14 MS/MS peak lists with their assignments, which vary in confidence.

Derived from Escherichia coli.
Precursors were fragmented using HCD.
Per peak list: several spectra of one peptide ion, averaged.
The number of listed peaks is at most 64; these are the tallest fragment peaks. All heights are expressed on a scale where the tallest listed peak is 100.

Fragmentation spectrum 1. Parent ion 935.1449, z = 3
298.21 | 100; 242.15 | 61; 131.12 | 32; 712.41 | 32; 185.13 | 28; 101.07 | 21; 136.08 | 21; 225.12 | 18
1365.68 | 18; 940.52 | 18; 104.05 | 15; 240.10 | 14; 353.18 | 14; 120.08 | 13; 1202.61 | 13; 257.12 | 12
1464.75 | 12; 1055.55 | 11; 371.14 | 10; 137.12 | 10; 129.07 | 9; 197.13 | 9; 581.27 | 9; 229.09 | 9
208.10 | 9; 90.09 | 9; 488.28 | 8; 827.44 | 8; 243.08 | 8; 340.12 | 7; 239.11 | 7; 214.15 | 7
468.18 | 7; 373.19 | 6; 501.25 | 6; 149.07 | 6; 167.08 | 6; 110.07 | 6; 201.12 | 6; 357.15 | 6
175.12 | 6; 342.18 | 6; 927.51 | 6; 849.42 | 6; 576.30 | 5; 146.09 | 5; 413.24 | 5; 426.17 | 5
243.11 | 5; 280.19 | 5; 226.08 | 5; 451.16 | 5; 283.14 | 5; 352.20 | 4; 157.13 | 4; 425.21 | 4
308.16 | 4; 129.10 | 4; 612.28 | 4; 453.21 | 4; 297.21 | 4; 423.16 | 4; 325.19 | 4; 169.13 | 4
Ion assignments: y1 at 185.13 | y2 at 298.21 | y3 at 413.24 | y4 at 576.30 | y5 at 712.41 | y6 at 827.44 | y7 at 940.52 | y8 at 1055.55 | y9 at 1202.61 | y10 at 1365.68 | y11 at 1464.75 | b2 at 242.15 | b3 at 373.19 | b4 at 501.25 | b2-NH3 at 225.12 | b5-NH3 at 612.28 | a2 at 214.15 | int(NN) at 229.09 | int(QN) at 243.11 | int(QQ) at 257.12 | int(NNI) at 342.18 | int(QNN) at 357.15 | int(YFD) at 426.17 | Imm-Q at 101.07 | Imm-M at 104.05 | Imm-F at 120.08 | Imm-Y at 136.08
Suggested sequence: LQMQQLQQNNIVYFDLDK[Label:13C(6)15N(2)]YDIR[Label:13C(6)15N(4)]
ID confidence: almost certain
Taxon: Escherichia coli

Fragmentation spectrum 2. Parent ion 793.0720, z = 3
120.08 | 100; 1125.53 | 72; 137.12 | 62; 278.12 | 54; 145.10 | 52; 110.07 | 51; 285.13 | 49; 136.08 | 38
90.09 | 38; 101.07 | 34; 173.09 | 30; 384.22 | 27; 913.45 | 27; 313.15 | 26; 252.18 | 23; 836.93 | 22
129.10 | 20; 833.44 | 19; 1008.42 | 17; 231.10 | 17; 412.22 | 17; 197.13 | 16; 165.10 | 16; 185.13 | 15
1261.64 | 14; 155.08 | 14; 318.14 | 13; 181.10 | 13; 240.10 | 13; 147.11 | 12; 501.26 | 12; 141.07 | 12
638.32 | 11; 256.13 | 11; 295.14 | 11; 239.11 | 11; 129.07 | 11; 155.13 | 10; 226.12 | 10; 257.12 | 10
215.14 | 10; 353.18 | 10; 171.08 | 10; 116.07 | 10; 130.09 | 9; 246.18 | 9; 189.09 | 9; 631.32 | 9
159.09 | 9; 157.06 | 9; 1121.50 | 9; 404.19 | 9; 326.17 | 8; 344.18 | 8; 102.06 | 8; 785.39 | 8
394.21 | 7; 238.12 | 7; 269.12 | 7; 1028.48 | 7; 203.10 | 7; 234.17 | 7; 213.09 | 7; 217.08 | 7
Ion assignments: y1 at 185.13 | y4 at 501.26 | y5 at 638.32 | y6 at 785.39 | y7 at 913.45 | y8 at 1028.48 | y9 at 1125.53 | y10 at 1261.64 | y10++ at 631.32 | y15++ at 836.93 | b2 at 189.09 | b2-H2O at 171.08 | b3-H2O at 318.14 | int(PGT-H2O) at 238.12 | int(PGT) at 256.13 | int(PGTG) at 313.15 | int(FQQ) at 404.19 | int(PGTGV) at 412.22 | Imm-Q at 101.07 | Imm-H at 110.07 | Imm-F at 120.08
Suggested sequence: STFQQLPGTGVK[Label:13C(6)15N(2)]PDQFHSQTR[Label:13C(6)15N(4)]
ID confidence: almost certain
Taxon: Escherichia coli

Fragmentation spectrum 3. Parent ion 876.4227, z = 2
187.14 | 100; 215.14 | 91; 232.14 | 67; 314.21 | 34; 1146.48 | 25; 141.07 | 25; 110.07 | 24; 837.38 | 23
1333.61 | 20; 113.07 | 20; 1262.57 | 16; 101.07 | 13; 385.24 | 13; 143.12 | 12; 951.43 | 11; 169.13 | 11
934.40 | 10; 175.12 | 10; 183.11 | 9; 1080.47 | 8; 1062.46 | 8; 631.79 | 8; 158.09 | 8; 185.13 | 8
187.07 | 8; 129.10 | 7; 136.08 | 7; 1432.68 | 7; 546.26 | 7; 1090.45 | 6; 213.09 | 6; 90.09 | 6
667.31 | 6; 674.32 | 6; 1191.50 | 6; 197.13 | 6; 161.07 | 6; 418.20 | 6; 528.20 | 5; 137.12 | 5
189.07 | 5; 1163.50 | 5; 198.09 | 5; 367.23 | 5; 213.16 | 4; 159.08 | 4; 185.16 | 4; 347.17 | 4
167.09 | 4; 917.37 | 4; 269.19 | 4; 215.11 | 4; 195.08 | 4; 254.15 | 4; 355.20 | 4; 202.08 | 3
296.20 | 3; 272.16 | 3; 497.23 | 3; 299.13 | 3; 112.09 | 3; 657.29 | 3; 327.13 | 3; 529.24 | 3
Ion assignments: y1 at 175.12 | y2 at 232.14 | y3 at 347.17 | y4 at 418.20 | y5 at 546.26 | y6 at 674.32 | y7 at 837.38 | y8 at 951.43 | y9 at 1080.47 | b2 at 215.14 | b3 at 314.21 | b4 at 385.24 | y1-NH3 at 158.09 | y2-NH3 at 215.11 | y5-NH3 at 529.24 | y6-NH3 at 657.29 | y8-NH3 at 934.40 | y9-H2O at 1062.46 | b2-H2O at 197.13 | b3-H2O at 296.20 | b4-H2O at 367.23 | a2 at 187.14 | int(AD-CO) at 159.08 | int(LV-CO) at 185.16 | int(AD) at 187.07 | int(LV) at 213.16 | Imm-Q at 101.07 | Imm-R-NH3 at 112.09 | Imm-Y at 136.08
Suggested sequence: TLVAVM[Carbamidomethyl]ENYQQADGR
ID confidence: almost certain
Taxon: Escherichia coli

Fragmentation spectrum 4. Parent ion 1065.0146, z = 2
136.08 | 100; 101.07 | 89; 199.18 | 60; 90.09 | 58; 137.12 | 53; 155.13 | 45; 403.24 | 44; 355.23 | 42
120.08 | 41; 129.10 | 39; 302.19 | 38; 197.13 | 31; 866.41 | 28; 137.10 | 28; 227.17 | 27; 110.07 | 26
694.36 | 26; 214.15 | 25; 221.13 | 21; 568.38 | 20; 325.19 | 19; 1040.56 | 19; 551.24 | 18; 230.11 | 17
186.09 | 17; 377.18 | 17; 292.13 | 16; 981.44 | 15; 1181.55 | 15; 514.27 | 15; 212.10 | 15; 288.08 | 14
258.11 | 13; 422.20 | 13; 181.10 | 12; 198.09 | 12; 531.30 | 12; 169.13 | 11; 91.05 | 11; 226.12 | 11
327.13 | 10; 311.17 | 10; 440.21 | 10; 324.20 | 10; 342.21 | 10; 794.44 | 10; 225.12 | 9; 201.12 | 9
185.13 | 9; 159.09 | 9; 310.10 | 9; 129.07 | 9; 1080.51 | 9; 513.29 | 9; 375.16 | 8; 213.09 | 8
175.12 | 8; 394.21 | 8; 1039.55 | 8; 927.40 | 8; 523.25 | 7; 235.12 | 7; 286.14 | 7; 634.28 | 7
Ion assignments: b2 at 227.17 | b3 at 355.23 | y1-H2O at 129.10 | b8-H2O at 1039.55 | a2 at 199.18 | int(DGD) at 288.08 | int(QTF) at 377.18 | Imm-Q at 101.07 | Imm-F at 120.08 | Imm-Y at 136.08
Suggested sequence: LIQLM[Carbamidomethyl]NE[Carbamidomethyl]TVDGDYQTFK
ID confidence: less likely
Other candidates: LIQLM[Carbamidomethyl]NETVD[Carbamidomethyl]GDYQTFK - less likely; LIQLM[Carbamidomethyl]NETVDGD[Carbamidomethyl]YQTFK - less likely
The peaks do not settle the modification site.

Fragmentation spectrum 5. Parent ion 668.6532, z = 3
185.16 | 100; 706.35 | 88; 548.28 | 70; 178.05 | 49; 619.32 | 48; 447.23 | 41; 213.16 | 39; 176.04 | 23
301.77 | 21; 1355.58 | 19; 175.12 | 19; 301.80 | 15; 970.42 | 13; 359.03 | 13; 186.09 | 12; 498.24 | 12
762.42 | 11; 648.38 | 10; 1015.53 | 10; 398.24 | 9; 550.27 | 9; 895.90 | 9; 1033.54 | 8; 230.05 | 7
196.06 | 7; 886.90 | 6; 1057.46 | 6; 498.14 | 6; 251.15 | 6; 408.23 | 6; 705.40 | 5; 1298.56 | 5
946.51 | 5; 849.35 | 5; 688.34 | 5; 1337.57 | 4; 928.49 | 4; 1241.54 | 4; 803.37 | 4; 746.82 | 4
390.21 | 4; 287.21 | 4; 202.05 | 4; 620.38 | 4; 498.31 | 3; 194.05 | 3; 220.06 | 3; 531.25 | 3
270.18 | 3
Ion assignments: y1 at 175.12 | y3 at 390.21 | y4 at 447.23 | y5 at 548.28 | y6 at 619.32 | y7 at 706.35 | b2 at 213.16 | b3 at 270.18 | b4 at 398.24 | b6 at 648.38 | b7 at 705.40 | b8 at 762.42 | b10 at 946.51 | b11 at 1033.54 | y5-NH3 at 531.25 | y7-H2O at 688.34 | b10-H2O at 928.49 | b11-H2O at 1015.53 | a2 at 185.16 | a6 at 620.38 | int(GQ) at 186.09 | int(LH) at 251.15
Suggested sequence: VLGQLHGGPSSC[Hex]SATGTNR
ID confidence: almost certain

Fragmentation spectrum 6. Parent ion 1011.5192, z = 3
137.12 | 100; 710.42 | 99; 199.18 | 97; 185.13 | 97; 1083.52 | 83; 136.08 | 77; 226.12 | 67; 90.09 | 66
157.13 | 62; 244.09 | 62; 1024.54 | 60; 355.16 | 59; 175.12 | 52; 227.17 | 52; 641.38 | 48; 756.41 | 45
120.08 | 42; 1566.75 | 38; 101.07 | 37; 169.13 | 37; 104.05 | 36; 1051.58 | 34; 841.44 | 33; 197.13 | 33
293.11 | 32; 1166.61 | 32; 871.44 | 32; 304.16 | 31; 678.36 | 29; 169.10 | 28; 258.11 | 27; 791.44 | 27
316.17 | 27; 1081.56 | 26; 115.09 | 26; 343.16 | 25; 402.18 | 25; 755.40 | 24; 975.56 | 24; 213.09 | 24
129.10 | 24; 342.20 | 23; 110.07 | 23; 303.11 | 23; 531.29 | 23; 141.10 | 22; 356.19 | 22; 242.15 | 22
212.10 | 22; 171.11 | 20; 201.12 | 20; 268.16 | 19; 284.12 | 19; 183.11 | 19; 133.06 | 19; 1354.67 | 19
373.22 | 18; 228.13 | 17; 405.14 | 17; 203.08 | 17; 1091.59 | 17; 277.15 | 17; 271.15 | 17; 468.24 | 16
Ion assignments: y1 at 185.13 | y5 at 641.38 | y6 at 756.41 | y7 at 871.44 | y9 at 1083.52 | y12 at 1354.67 | y14 at 1566.75 | b2 at 227.17 | b3 at 342.20 | b20++ at 1081.56 | a2 at 199.18 | int(GAL) at 242.15 | int(EGA) at 258.11 | int(PDA) at 284.12 | int(DQV) at 343.16 | Imm-Q at 101.07 | Imm-Y at 136.08
Suggested sequence: LIDQVEGALYEVK[Label:13C(6)15N(2)]PDASIPDDDTELLR[Label:13C(6)15N(4)]
ID confidence: highly likely
Taxon: Escherichia coli

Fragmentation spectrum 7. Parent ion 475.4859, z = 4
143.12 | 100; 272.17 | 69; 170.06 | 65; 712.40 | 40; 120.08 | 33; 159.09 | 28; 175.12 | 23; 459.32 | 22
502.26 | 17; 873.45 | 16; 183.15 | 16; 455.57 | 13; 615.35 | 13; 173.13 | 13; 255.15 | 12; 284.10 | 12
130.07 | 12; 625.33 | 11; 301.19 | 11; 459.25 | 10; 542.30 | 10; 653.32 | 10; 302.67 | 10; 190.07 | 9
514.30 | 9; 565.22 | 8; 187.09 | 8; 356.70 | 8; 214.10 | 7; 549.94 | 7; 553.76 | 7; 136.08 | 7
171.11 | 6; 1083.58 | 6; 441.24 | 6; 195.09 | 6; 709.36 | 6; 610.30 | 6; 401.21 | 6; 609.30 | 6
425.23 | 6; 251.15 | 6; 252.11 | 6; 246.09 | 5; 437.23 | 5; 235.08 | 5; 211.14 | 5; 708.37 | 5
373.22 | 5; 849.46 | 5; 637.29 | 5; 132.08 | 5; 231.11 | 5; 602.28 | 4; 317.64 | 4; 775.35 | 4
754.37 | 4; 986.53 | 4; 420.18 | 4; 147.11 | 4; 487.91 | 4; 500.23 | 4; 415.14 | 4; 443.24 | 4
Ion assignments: y1 at 175.12 | y2 at 272.17 | y3 at 401.21 | b2 at 171.11 | y2-NH3 at 255.15 | y5-H2O at 625.33 | y7-CH4SO at 873.45 | y8-CH4SO at 986.53 | y9-CH4SO at 1083.58 | y10-NH3++ at 609.30 | a2 at 143.12 | Imm-F at 120.08 | Imm-W at 159.09
Suggested sequence: GIWNHGSPLFM[Oxidation]EIEPR
ID confidence: more likely than not
Other candidates: GIW[Oxidation]NHGSPLFMEIEPR - less likely
The peaks do not settle the modification site.
Taxon: Escherichia coli

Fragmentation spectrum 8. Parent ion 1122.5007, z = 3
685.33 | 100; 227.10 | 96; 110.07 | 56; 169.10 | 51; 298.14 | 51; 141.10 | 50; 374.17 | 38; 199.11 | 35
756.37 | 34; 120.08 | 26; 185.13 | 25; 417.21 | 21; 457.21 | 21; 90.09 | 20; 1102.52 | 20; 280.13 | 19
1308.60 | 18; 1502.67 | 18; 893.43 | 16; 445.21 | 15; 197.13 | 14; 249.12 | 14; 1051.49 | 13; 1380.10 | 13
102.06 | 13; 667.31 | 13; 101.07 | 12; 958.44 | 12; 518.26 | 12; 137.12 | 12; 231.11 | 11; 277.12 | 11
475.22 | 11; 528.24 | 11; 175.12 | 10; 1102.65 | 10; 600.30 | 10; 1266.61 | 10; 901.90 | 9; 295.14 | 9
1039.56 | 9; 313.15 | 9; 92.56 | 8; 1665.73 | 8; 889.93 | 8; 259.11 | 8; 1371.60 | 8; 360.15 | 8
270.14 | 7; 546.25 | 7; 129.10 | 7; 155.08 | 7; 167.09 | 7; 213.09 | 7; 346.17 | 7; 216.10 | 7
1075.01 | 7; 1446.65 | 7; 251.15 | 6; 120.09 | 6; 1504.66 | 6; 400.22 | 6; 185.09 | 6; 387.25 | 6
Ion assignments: y9++ at 528.24 | b1 at 169.10 | b2 at 298.14 | b3 at 445.21 | b4 at 546.25 | b13 at 1502.67 | b15++ at 901.90 | b2-H2O at 280.13 | a1 at 141.10 | a2 at 270.14 | a3 at 417.21 | a4 at 518.26 | int(PG) at 155.08 | int(PS) at 185.09 | int(TP) at 199.11 | int(SQ) at 216.10 | int(FT-H2O) at 231.11 | int(FT) at 249.12 | int(LH) at 251.15 | int(EF-H2O) at 259.11 | int(EF) at 277.12 | int(PSQ-H2O) at 295.14 | int(PSQ) at 313.15 | int(FTP) at 346.17 | int(EFTP) at 475.22 | Imm-Q at 101.07 | Imm-E at 102.06 | Imm-H at 110.07 | Imm-F at 120.08
Suggested sequence: [Propionamide]-PEFTPSQTEEGDLHYGHGEAGTHAPGMSQR[Propionamide]
ID confidence: highly likely
Taxon: Escherichia coli

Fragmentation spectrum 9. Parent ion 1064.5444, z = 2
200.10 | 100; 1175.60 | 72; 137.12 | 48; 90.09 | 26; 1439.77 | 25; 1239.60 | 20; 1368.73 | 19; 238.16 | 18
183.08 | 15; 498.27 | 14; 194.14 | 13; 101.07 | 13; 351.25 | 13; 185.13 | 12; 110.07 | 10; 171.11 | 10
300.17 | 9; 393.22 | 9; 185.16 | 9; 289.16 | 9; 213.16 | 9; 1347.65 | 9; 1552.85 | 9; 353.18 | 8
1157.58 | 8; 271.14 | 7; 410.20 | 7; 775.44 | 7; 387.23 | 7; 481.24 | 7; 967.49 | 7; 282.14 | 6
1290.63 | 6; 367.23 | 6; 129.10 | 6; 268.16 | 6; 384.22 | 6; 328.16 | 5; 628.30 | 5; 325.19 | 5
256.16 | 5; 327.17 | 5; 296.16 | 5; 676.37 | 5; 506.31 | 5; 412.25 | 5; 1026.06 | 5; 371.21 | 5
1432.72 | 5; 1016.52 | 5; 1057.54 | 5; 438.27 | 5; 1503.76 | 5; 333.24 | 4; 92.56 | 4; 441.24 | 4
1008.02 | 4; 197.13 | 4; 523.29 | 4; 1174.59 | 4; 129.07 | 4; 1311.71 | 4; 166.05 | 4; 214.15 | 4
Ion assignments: b2 at 200.10 | b5 at 498.27 | b2-NH3 at 183.08 | b3-NH3 at 282.14 | b4-NH3 at 353.18 | b5-NH3 at 481.24 | int(AQIA) at 384.22 | int(VAQI) at 412.25 | Imm-Q at 101.07 | Imm-H at 110.07
Suggested sequence: AQVAQIAGK[Oxidation]PSSEVSM[Oxidation]IHAR[Oxidation]
ID confidence: about even

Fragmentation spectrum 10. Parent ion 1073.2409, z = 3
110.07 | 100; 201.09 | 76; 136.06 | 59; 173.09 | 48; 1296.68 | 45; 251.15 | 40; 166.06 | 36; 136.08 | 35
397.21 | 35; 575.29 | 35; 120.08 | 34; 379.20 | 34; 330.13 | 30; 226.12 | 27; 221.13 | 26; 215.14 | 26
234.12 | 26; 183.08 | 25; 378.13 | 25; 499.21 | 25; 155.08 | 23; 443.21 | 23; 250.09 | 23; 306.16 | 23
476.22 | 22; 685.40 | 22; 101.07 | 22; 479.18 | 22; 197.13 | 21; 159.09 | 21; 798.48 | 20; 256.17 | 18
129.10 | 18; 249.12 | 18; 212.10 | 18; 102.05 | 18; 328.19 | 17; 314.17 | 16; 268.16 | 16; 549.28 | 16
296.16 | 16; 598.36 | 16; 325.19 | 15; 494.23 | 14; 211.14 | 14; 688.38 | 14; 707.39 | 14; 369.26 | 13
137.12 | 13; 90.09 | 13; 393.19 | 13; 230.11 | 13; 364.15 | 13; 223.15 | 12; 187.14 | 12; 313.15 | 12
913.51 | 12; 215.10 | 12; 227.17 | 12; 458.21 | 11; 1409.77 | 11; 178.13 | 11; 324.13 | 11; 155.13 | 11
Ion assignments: y1 at 155.13 | y2 at 256.17 | y3 at 369.26 | y5 at 598.36 | y6 at 685.40 | y7 at 798.48 | y8 at 913.51 | y12 at 1296.68 | y13 at 1409.77 | b2 at 201.09 | b3 at 314.17 | y1-H2O at 137.12 | b2-H2O at 183.08 | b3-H2O at 296.16 | b4-H2O at 397.21 | a1 at 102.05 | a2 at 173.09 | int(VPA) at 268.16 | int(PAH) at 306.16 | int(PNT) at 313.15 | int(LPN) at 325.19 | int(DVL) at 328.19 | int(DDV) at 330.13 | int(TFD) at 364.15 | int(FDD) at 378.13 | int(PAHS) at 393.19 | int(DDVL) at 443.21 | int(TFDD) at 479.18 | int(PAHST) at 494.23 | int(PNTAD) at 499.21 | Imm-Q at 101.07 | Imm-H at 110.07
Suggested sequence: EALTFDDVLLVPAHSTVLPNTADLSTQLTK[Label:13C(6)15N(2)]
ID confidence: highly likely
Taxon: Escherichia coli

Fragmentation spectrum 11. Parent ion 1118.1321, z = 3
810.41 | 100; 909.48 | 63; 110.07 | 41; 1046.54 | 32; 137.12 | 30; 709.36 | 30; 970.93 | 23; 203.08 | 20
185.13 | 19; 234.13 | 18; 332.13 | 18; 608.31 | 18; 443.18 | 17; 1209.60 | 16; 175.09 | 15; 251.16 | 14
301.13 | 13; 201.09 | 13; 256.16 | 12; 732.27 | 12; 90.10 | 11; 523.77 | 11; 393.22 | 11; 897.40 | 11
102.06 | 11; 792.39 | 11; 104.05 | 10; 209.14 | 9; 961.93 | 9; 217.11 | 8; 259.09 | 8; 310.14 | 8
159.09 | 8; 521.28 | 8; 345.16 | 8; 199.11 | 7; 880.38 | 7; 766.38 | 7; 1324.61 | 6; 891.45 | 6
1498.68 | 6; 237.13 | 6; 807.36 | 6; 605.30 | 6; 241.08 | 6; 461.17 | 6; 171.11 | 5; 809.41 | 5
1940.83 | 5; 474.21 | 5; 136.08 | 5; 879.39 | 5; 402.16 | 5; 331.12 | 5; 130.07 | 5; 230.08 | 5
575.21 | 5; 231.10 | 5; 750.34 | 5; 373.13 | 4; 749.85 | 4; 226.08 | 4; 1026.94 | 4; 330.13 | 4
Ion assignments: b2 at 203.08 | b3 at 332.13 | b4 at 461.17 | b5 at 575.21 | a2 at 175.09 | Imm-E at 102.06 | Imm-M at 104.05 | Imm-H at 110.07 | Imm-Y at 136.08 | Imm-W at 159.09
Suggested sequence: MAEENK[Deamidated]WTDN[Deamidated]AEPTEDSSDYHVTTSQHAR[Deamidated]
ID confidence: less likely
Other candidates: MAEENK[Deamidated]WTDNAEPTEDSSDYHVTTSQ[Deamidated]HAR[Deamidated] - less likely; MAEENK[Deamidated]WTDN[Deamidated]AEPTEDSSDYHVTTSQ[Deamidated]HAR - less likely; MAEEN[Deamidated]K[Deamidated]WTDNAEPTEDSSDYHVTTSQHAR[Deamidated] - less likely
The peaks do not settle the modification site.

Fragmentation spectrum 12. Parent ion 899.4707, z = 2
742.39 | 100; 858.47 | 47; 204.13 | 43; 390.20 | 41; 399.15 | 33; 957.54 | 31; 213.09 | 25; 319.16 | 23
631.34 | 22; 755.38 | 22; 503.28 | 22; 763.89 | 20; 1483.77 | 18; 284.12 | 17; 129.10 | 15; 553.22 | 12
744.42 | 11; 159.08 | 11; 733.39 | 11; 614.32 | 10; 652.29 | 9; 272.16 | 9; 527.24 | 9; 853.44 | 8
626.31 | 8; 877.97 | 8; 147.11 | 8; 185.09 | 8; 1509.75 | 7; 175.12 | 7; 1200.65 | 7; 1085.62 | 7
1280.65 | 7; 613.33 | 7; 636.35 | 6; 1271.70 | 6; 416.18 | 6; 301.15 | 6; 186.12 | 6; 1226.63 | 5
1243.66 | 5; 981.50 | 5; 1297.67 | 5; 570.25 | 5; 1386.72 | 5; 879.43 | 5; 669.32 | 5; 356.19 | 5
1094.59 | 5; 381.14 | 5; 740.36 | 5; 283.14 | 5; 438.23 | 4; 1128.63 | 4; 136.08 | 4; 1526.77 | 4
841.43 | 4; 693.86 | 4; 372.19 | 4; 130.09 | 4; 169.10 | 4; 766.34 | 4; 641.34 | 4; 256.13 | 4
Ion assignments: y1 at 147.11 | y2 at 204.13 | y3 at 319.16 | y4 at 390.20 | y5 at 503.28 | y6 at 631.34 | y7 at 744.42 | y8 at 858.47 | y9 at 957.54 | y10 at 1128.63 | y11 at 1243.66 | y14 at 1526.77 | y14++ at 763.89 | b2 at 159.08 | b3 at 272.16 | y1-H2O at 129.10 | y1-NH3 at 130.09 | y2-H2O at 186.12 | y3-H2O at 301.15 | y4-H2O at 372.19 | y6-H2O at 613.33 | y6-NH3 at 614.32 | y11-NH3 at 1226.63 | y12-NH3 at 1297.67 | y14-NH3 at 1509.75 | y14-NH3++ at 755.38 | b7-H2O at 652.29 | int(PD-CO) at 185.09 | int(PD) at 213.09 | int(PDA) at 284.12 | int(NIQ) at 356.19 | int(PDAD) at 399.15 | int(PDADK[Carbamyl]) at 570.25 | int(PDADK[Carbamyl]V) at 669.32
Suggested sequence: TGIPDADK[Carbamyl]VNIQIADGK
ID confidence: more likely than not
Other candidates: [Carbamyl]-TGIPDADKVNIQIADGK - less likely
The peaks do not settle the modification site.
Taxon: Escherichia coli

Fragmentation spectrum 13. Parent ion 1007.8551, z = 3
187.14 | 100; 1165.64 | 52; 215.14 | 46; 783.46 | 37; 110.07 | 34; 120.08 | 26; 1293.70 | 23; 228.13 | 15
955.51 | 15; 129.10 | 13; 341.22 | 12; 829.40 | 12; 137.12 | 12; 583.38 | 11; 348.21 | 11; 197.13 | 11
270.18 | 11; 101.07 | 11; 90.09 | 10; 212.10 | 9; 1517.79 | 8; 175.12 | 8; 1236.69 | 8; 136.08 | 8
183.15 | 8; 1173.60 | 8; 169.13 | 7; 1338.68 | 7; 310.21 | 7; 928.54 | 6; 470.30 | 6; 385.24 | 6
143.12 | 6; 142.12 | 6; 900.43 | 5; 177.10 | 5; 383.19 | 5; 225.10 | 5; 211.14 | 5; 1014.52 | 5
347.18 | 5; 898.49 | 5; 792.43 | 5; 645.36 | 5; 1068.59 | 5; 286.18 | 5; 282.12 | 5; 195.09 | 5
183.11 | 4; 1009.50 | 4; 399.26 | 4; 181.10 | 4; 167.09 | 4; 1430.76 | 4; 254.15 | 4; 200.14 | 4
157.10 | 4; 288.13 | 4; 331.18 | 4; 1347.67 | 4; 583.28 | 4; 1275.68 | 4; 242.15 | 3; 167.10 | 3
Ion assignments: y2 at 286.18 | y3 at 399.26 | y4 at 470.30 | y5 at 583.38 | y7 at 783.46 | y8 at 898.49 | y9 at 955.51 | y10 at 1068.59 | y11 at 1165.64 | y12 at 1236.69 | y13 at 1293.70 | y14 at 1430.76 | y15 at 1517.79 | y23++ at 1173.60 | y27++ at 1347.67 | b2 at 215.14 | b4 at 385.24 | y13-H2O at 1275.68 | y27-H2O++ at 1338.68 | b2-H2O at 197.13 | b3-H2O at 310.21 | a2 at 187.14 | int(HG-CO) at 167.09 | int(PL-CO) at 183.15 | int(HG) at 195.09 | int(PL) at 211.14 | int(PN) at 212.10 | int(SH) at 225.10 | int(SHG) at 282.12 | int(PNK[Label:13C(6)15N(2)]) at 348.21 | int(PLGD) at 383.19 | int(PLGDAE) at 583.28 | Imm-H at 110.07 | Imm-F at 120.08
Suggested sequence: TIIGFGSPNK[Label:13C(6)15N(2)]AGTHDSHGAPLGDAEIALTR[Label:13C(6)15N(4)]
ID confidence: almost certain
Taxon: Escherichia coli

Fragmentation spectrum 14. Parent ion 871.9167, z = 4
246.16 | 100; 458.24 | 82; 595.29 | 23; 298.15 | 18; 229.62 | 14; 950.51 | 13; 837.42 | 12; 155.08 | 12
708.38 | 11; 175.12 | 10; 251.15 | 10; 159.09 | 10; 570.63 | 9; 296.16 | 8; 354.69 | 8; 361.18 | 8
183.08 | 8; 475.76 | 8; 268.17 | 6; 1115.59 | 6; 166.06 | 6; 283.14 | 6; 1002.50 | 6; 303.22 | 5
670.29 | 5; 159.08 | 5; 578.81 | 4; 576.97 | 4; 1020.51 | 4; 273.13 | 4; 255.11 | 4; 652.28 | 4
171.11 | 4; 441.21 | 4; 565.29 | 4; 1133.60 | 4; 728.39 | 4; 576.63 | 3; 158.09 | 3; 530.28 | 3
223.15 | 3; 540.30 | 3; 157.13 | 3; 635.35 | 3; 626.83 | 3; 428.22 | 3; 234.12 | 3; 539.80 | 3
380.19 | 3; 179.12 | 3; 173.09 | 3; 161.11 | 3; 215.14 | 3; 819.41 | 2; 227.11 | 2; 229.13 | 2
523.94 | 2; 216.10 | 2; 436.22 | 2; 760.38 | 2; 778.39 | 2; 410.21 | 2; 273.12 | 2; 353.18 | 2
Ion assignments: y1 at 175.12 | y2 at 246.16 | y3 at 361.18 | y4 at 458.24 | y4++ at 229.62 | y5 at 595.29 | y5++ at 298.15 | y6 at 708.38 | y6++ at 354.69 | y7 at 837.42 | y8 at 950.51 | y8++ at 475.76 | y9++ at 539.80 | b2 at 173.09 | y1-NH3 at 158.09 | y2-NH3 at 229.13 | y4-NH3 at 441.21 | y7-H2O at 819.41 | y7-H2O++ at 410.21 | b2-H2O at 155.08 | int(GT) at 159.08 | int(LG) at 171.11 | int(TN) at 216.10 | int(IH-CO) at 223.15 | int(IH) at 251.15 | int(GTN-H2O) at 255.11 | int(GTN) at 273.12 | int(EIH) at 380.19 | Imm-W at 159.09 | y9++ 13C at 540.30
Suggested sequence: TAEEAIFAAH[Phospho]LAH[Phospho]EALGTNWLKLEIHPDAR
ID confidence: highly likely